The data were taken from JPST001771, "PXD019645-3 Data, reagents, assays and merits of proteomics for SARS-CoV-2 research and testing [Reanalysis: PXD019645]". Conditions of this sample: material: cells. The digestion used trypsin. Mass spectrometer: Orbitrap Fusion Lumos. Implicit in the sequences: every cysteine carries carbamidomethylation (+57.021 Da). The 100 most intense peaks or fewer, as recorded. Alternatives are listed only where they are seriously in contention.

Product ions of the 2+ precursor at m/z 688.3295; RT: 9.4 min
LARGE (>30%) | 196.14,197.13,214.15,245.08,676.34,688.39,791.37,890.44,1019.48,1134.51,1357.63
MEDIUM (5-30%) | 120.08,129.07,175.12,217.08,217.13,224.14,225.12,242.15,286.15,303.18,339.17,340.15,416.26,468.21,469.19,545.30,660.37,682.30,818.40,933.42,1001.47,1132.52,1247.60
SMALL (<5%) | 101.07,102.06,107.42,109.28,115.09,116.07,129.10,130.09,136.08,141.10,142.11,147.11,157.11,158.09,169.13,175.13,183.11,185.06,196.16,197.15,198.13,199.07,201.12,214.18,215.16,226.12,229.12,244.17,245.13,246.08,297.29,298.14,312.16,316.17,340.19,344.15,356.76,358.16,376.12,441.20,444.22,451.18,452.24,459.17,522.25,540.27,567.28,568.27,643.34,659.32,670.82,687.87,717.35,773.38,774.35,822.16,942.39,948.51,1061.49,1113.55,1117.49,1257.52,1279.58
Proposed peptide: QIDEVDMELQR
Confidence: 0.99
Modifications: none | Elemental formula: C56H94N16O22S | Precursor error: -0.4 ppm | Matched intensity: 64% | Bond coverage: 10 of 10 | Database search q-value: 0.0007
Fragment annotation: 175.12: y(1), 303.18: y(2), 416.26: y(3), 545.30: y(4), 676.34: y(5), 791.37: y(6), 890.44: y(7), 1019.48: y(8), 1134.51: y(9), 1247.60: y(10), 242.15: b(2), 157.11: y(1)-18, 158.09: y(1)-17, 286.15: y(2)-17, 659.32: y(5)-17, 774.35: y(6)-17, 1001.47: y(8)-18, 1117.49: y(9)-17, 224.14: b(2)-18, 225.12: b(2)-17, 339.17: b(3)-18, 340.15: b(3)-17, 468.21: b(4)-18, 469.19: b(4)-17, 682.30: b(6)-18, 942.39: b(8)-18, 101.07: a(1), 214.15: a(2), 201.12: internal ID-28, 217.08: internal DE-28, 229.12: internal ID, 245.08: internal DE, 344.15: internal DEV, 376.12: internal DME, 459.17: internal DEVD, 102.06: imm. E, 215.16: a(2) 13C, 246.08: internal DE 13C